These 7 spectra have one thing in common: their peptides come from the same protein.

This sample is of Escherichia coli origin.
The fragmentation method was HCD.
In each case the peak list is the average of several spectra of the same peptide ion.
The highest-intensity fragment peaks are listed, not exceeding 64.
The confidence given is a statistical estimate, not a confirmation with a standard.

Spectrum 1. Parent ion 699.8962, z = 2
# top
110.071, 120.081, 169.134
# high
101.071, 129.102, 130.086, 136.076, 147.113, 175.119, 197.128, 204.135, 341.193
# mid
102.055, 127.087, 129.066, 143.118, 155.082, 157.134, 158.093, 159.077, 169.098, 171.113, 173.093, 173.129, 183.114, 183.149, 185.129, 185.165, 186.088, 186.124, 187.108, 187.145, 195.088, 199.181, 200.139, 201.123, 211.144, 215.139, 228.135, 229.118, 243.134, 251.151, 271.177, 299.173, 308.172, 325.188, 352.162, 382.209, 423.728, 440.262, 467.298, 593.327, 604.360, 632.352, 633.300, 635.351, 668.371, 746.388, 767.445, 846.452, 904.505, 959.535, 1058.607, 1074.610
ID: PVQGLHVDLVHGK, 99%
Explained peaks: 101.071 imm. Q, 110.071 imm. H, 129.102 y1-H2O+, 130.086 y1-NH3+, 143.118 internal GL-CO, 147.113 y1+, 158.093 internal QG-CO, 169.134 a2+, 171.113 internal GL, 186.088 internal QG, 186.124 y2-H2O+, 187.108 y2-NH3+, 195.088 internal HG, 197.128 b2+, 200.139 internal VQ-CO, 201.123 internal DL-CO, 204.135 y2+, 228.135 internal VQ, 229.118 internal DL, 251.151 internal LH, 299.173 internal QGL, 308.172 internal GLH, 325.188 b3+, 341.193 y3+, 352.162 internal HVD, 382.209 b4+, 423.728 b8++, 440.262 y4+, 593.327 y11-NH3++, 604.360 a6+, 632.352 b6+, 668.371 y6+, 767.445 y7+, 846.452 b8+, 904.505 y8+, 959.535 b9+, 1058.607 b10+, 1074.610 y10+

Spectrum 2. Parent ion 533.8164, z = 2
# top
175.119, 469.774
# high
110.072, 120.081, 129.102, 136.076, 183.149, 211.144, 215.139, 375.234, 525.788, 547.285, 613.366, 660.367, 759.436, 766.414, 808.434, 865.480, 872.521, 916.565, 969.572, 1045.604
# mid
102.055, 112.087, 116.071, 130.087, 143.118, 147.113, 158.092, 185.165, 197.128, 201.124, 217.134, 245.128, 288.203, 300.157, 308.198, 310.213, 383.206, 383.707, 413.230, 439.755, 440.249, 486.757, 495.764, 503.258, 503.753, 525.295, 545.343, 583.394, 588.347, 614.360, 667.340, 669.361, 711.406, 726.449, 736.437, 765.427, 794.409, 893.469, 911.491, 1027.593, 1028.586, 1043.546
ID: PPIVIGDISR, 99%
Explained peaks: 112.087 imm. R-NH3, 158.092 y1-NH3+, 175.119 y1+, 245.128 y2-NH3+, 308.198 b3+, 310.213 internal PIV, 375.234 y3+, 547.285 y5+, 660.367 y6+, 759.436 y7+, 872.521 y8+, 969.572 y9+

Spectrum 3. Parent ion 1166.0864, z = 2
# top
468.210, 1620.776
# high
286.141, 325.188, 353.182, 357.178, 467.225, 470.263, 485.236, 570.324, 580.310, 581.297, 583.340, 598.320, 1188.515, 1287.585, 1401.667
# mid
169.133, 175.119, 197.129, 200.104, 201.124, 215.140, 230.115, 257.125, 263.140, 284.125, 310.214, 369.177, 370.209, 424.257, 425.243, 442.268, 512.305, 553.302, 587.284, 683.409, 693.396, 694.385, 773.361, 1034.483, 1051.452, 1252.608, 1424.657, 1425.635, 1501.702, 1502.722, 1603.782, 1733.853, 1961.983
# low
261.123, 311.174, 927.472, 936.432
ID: QAGIDLLPVGDFAWYDHVLTT, 99%
Explained peaks: 169.133 internal PV-CO, 197.129 internal PV, 200.104 b2+, 215.140 internal LT, 257.125 b3+, 286.141 internal GID, 310.214 internal LPV, 353.182 b4-NH3+, 357.178 internal AGID, 369.177 internal PVGD, 370.209 b4+, 467.225 b5-H2O+, 468.210 b5-NH3+, 485.236 b5+, 570.324 y5+, 580.310 b6-H2O+, 581.297 b6-NH3+, 587.284 internal PVGDFA, 598.320 b6+, 693.396 b7-H2O+, 694.385 b7-NH3+, 1034.483 y8+, 1252.608 y10+, 1424.657 y12+, 1620.776 y14+, 1733.853 y15+, 1961.983 y17+

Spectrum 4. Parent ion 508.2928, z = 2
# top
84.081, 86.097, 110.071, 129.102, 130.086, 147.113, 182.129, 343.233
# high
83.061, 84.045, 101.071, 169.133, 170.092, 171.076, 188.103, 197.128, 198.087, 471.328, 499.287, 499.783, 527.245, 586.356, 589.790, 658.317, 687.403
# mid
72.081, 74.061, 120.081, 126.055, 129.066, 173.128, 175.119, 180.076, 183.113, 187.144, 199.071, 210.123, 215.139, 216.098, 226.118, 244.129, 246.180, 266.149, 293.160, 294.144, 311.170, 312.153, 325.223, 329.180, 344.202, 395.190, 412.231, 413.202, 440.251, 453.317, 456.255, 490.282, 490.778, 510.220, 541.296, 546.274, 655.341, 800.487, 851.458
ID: QSLTDKPVK, 99%
Explained peaks: 72.081 imm. V, 74.061 imm. T, 84.045 imm. Q-NH3, 84.081 imm. K-NH3, 86.097 imm. L/I, 101.071 a1+, 129.102 y1-H2O+, 130.086 y1-NH3+, 147.113 y1+, 169.133 internal PV-CO, 187.144 internal LT-CO, 188.103 a2+, 197.128 internal PV, 198.087 b2-H2O+, 199.071 b2-NH3+, 215.139 internal LT, 216.098 b2+, 244.129 internal DK, 246.180 y2+, 311.170 b3-H2O+, 312.153 b3-NH3+, 325.223 y3-H2O+, 329.180 b3+, 343.233 y3+, 344.202 y6++, 413.202 b4-NH3+, 440.251 internal DKPV, 453.317 y4-H2O+, 471.328 y4+, 499.287 precursor-H2O++, 499.783 precursor-NH3++, 527.245 b5-H2O+, 586.356 y5+, 655.341 b6-H2O+, 687.403 y6+, 800.487 y7+, 851.458 b8-H2O+

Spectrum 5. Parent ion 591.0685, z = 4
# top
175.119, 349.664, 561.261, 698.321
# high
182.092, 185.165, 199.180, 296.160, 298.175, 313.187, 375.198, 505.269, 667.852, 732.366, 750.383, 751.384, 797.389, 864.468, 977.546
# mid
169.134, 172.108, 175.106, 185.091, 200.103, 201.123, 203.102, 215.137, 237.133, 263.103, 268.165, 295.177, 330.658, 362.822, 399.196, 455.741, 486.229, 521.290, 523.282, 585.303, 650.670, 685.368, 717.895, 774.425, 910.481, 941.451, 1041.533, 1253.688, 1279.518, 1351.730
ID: QAIVEQERLGLDVLVHGEAER, 99%
Explained peaks: 172.108 a2+, 175.119 y1+, 182.092 b2-H2O+, 200.103 b2+, 237.133 internal VH, 295.177 b3-H2O+, 296.160 b3-NH3+, 313.187 b3+, 349.664 y6++, 375.198 y3+, 399.196 y7++, 455.741 y8++, 486.229 y4-H2O+, 505.269 y9++, 523.282 b5-H2O+, 561.261 y5+, 650.670 y17+++, 667.852 b12-H2O++, 698.321 y6+, 774.425 b14-NH3++, 797.389 y7+, 910.481 y8+

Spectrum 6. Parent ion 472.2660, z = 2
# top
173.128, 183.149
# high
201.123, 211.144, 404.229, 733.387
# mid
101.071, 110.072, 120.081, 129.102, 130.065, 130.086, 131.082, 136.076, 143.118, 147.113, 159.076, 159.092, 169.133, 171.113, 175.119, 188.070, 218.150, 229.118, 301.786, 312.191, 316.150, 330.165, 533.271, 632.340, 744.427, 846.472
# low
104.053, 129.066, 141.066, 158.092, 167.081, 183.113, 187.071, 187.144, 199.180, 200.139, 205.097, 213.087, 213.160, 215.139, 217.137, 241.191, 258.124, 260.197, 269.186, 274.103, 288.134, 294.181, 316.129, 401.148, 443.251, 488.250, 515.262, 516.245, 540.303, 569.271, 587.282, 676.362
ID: PITVEWAK, 99%
Explained peaks: 129.102 y1-H2O+, 130.086 y1-NH3+, 147.113 y1+, 159.092 imm. W, 183.149 a2+, 187.144 internal IT-CO, 200.139 y2-H2O+, 201.123 y2-NH3+, 211.144 b2+, 215.139 internal IT, 218.150 y2+, 229.118 internal VE, 258.124 internal WA, 288.134 internal EW-CO, 294.181 b3-H2O+, 312.191 b3+, 316.129 internal EW, 330.165 internal TVE, 404.229 y3+, 443.251 internal ITVE, 515.262 y4-H2O+, 516.245 y4-NH3+, 533.271 y4+, 540.303 b5+, 632.340 y5+, 733.387 y6+, 846.472 y7+

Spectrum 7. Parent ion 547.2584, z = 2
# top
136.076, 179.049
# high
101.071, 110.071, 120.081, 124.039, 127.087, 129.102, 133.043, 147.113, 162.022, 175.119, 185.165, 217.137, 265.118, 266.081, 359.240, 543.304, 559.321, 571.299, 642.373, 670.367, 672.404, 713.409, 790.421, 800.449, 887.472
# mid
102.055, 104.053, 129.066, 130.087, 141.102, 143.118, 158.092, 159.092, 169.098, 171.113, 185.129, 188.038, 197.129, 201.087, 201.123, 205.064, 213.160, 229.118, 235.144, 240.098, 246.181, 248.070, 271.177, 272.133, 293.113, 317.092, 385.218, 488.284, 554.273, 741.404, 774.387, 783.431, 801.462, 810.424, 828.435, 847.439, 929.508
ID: RDLWVASSC(+57.02), 99%
Explained peaks: 133.043 imm. C(cam), 159.092 imm. W, 179.049 y1+, 248.070 y2-H2O+, 266.081 y2+, 272.133 b2+, 385.218 b3+, 543.304 a4+, 554.273 b4-NH3+, 571.299 b4+, 642.373 a5+, 670.367 b5+, 713.409 a6+, 741.404 b6+, 800.449 a7+, 801.462 a7+ iso1, 810.424 b7-H2O+, 828.435 b7+

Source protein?
5-methyltetrahydropteroyltriglutamate--homocysteine methyltransferase (metE, P25665).

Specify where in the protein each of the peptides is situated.
QAGIDLLPVGDFAWYDHVLTT (53-73), PVQGLHVDLVHGK (258-270), RDLWVASSC (315-323), QAIVEQERLGLDVLVHGEAER (467-487), PPIVIGDISR (519-528), PITVEWAK (531-538), QSLTDKPVK (541-549).

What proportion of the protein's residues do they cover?
Coverage: 91 of 753 residues, 12%.